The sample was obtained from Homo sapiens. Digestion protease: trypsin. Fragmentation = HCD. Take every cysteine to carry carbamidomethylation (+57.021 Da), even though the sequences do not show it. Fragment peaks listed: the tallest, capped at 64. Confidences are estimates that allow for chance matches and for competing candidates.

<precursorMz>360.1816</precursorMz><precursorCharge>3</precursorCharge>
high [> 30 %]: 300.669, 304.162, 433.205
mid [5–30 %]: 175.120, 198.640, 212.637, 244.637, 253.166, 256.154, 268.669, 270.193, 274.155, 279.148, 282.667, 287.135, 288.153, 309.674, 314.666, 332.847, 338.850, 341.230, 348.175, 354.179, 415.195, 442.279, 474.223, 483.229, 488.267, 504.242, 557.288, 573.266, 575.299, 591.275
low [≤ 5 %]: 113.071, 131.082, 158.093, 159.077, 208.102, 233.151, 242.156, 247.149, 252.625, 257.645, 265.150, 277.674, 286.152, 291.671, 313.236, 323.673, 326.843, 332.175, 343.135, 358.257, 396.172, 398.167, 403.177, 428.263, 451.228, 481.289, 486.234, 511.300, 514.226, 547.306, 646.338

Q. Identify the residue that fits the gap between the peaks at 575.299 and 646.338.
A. The interval measures 71.039 and matches alanine (A), residue mass 71.037.

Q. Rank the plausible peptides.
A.
1. LRAM[Oxidation]SAEER (0.99)

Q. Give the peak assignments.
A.
* 175.120 = y1
* 304.162 = y2
* 433.205 = y3
* 504.242 = y4
* 252.625 = y4^2
* 591.275 = y5
* 483.229 = y8^2
* 270.193 = b2
* 341.230 = b3
* 488.267 = b4
* 244.637 = b4^2
* 575.299 = b5
* 288.153 = b5^2
* 646.338 = b6
* 323.673 = b6^2
* 158.093 = y1-NH3
* 286.152 = y2-H2O
* 287.135 = y2-NH3
* 415.195 = y3-H2O
* 208.102 = y3-H2O^2
* 486.234 = y4-H2O
* 573.266 = y5-H2O
* 396.172 = y7-H2O^2
* 451.228 = y8-CH4SO^2
* 474.223 = y8-H2O^2
* 253.166 = b2-NH3
* 511.300 = b5-CH4SO
* 557.288 = b5-H2O
* 279.148 = b5-H2O^2
* 314.666 = b6-H2O^2
* 313.236 = a3
* 547.306 = a5
* 338.850 = prec-CH4SO^3
* 354.179 = prec-H2O^3
* 131.082 = int SA-CO
* 159.077 = int SA

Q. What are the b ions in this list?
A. b2, b3, b4, b5 and b6.